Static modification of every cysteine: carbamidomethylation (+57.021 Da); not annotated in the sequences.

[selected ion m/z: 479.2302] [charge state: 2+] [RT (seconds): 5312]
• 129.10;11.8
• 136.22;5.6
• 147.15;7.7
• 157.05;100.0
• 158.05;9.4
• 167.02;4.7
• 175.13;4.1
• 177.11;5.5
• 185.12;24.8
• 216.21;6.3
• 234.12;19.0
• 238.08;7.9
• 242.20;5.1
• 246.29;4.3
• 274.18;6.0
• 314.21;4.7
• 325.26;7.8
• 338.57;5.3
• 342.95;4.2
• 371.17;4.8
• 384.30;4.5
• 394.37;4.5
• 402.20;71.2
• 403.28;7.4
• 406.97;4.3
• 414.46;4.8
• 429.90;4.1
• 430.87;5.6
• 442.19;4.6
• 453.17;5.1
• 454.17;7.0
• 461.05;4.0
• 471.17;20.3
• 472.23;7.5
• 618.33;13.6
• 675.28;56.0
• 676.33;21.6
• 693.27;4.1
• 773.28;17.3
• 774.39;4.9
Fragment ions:
y1-H2O: 129.10
y1: 147.15
a2: 157.05
b2-H2O: 167.02
b2: 185.12
y2-H2O: 216.21
y2: 234.12
b3: 242.20
b4-H2O: 371.17
y4-H2O: 384.30
y4: 402.20
y4 13C: 403.28
y6-H3PO4: 618.33
y7-H3PO4: 675.28
y7-H3PO4 13C: 676.33
y7: 773.28
y7 13C: 774.39
Possible sequences:
* ALGFS(ph)PASK	very high
Modifications: phosphorylation on S5; Molecular formula: C40H65N10O15P; Precursor mass error: +9.4 ppm; Backbone bonds with an ion: 5 of 8; From protein: GTPase-activating protein BEM3 (BEM3, P32873); Protein's organism: Saccharomyces cerevisiae; Measured neutral mass: 956.446 Da; Residues the ladder does not order: A1-L2, F4-S5, P6-A7

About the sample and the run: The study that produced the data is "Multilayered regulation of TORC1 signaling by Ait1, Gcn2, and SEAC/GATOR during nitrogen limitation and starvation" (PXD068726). Material from Saccharomyces cerevisiae was analysed. Proteins reduced/alkylated (TCEP, iodoacetamide), digested with LysC then trypsin, C18 desalted, phosphopeptides enriched with Ti(IV)-IMAC (flow-through kept for total protein); label-free LC-MS/MS on Orbitrap Fusion Lumos. Proteolysis: trypsin. Acquisition instrument: Orbitrap Fusion Lumos. The fragment scans are low resolution (about ±0.5 m/z).